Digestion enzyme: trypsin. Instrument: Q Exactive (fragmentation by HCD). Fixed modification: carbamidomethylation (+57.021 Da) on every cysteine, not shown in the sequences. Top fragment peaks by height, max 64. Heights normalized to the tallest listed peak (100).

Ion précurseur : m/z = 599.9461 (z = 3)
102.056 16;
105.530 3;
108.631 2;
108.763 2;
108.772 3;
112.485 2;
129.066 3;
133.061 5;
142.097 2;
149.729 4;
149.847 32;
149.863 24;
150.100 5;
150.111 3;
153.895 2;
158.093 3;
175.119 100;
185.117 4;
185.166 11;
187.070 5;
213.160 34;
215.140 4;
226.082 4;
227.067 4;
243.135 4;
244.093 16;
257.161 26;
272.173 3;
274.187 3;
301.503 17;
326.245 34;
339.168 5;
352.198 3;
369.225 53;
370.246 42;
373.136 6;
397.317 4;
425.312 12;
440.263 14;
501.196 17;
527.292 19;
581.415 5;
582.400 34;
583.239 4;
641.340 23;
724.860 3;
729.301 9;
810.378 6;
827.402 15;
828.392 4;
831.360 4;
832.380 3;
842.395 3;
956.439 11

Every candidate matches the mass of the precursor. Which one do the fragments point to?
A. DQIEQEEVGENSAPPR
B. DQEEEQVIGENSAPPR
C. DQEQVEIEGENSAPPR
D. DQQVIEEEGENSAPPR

DQEQVEIEGENSAPPR (C). Counting the matched b and y ions gives 9 for A, 10 for B, 14 for C and 11 for D.

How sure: 99%
Peaks accounted for: y1 at 175.119 | y2 at 272.173 | y3 at 369.225 | y3²⁺ at 185.117 | y4 at 440.263 | y5 at 527.292 | y6 at 641.340 | y8 at 827.402 | y9 at 956.439 | b2 at 244.093 | b3 at 373.136 | b4 at 501.196 | b6 at 729.301 | b7 at 842.395 | y1-NH3 at 158.093 | y3-NH3 at 352.198 | y8-NH3 at 810.378 | b2-H2O at 226.082 | b2-NH3 at 227.067 | b5-NH3 at 583.239 | internal EG at 187.070 | internal EI-CO at 215.140 | internal EI at 243.135 | Imm-E at 102.056